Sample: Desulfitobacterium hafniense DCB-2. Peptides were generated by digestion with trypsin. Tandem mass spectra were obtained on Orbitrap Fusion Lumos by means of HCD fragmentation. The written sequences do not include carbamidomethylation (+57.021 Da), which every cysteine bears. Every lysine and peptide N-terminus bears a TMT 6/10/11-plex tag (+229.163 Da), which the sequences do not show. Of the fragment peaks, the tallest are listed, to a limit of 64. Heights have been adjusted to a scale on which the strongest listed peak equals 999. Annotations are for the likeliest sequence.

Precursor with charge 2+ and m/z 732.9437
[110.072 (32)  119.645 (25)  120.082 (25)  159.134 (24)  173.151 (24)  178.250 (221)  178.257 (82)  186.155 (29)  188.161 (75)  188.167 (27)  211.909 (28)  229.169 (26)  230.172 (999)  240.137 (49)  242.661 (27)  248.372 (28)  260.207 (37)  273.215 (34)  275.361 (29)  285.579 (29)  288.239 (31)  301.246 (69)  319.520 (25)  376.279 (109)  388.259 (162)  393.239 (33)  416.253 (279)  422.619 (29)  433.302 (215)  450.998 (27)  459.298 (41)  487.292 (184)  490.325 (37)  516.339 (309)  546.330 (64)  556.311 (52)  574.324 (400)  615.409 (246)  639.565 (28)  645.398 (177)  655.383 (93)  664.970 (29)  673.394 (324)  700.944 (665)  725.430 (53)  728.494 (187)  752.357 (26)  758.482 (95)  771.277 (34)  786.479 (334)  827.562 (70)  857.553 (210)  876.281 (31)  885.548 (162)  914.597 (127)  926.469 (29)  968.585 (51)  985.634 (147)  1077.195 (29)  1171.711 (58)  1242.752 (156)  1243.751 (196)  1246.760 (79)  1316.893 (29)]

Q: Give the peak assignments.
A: 376.279 -> y1 | 433.302 -> y2 | 416.253 -> b1 | 487.292 -> b2 | 574.324 -> b3 | 673.394 -> b4 | 786.479 -> b5 | 885.548 -> b6 | 516.339 -> y3-CH4SO | 615.409 -> y4-CH4SO | 728.494 -> y5-CH4SO | 827.562 -> y6-CH4SO | 914.597 -> y7-CH4SO | 985.634 -> y8-CH4SO | 556.311 -> b3-H2O | 655.383 -> b4-H2O | 968.585 -> b7-CH4SO | 388.259 -> a1 | 459.298 -> a2 | 546.330 -> a3 | 645.398 -> a4 | 758.482 -> a5 | 857.553 -> a6 | 700.944 -> parent-CH4SO^2+ | 230.172 -> tag ion

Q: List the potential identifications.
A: WASVIVM[+15.9949]GK (0.99)

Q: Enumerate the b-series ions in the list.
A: b1, b2, b3, b4, b5 and b6.

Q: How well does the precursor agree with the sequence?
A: The calculated m/z equals 732.9361; accordingly, the error equals +10.4 ppm.

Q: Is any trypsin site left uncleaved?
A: Missed cleavages: none.

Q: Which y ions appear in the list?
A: y1 and y2.